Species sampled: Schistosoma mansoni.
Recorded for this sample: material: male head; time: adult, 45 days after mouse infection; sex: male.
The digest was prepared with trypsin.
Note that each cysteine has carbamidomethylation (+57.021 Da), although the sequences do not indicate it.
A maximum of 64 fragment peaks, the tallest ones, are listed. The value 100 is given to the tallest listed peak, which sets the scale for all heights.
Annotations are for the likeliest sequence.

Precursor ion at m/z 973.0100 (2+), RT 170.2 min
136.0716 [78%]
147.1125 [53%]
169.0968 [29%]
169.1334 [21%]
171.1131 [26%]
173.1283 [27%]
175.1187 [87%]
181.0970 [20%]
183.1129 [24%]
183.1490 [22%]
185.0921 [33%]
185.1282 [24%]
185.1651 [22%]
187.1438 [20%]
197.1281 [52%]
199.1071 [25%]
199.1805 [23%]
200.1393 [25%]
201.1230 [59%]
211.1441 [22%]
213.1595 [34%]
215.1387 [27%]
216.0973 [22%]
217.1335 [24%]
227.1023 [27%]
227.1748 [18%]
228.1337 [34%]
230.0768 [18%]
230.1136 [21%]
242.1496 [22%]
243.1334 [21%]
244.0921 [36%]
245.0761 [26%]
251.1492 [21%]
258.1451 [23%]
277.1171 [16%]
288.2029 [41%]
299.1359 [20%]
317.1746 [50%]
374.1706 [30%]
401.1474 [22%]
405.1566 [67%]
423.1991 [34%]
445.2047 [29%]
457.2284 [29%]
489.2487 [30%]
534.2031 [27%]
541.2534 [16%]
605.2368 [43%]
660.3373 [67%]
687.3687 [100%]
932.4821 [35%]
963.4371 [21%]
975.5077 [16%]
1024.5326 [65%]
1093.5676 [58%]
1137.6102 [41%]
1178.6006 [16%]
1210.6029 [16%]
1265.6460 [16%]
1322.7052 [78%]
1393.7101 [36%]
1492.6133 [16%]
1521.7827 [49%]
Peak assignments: 147.1125 y1 | 687.3687 y6 | 405.1566 b3 | 534.2031 b4 | 605.2368 b5 | 258.1451 y2-H2O
Peptide call: CPFEAISIINLPSNLEK
Reliability: probable, 90%
Not ruled out: nothing close
Molecular formula: C87H141N21O27S | Precursor mass error: +1.4 ppm | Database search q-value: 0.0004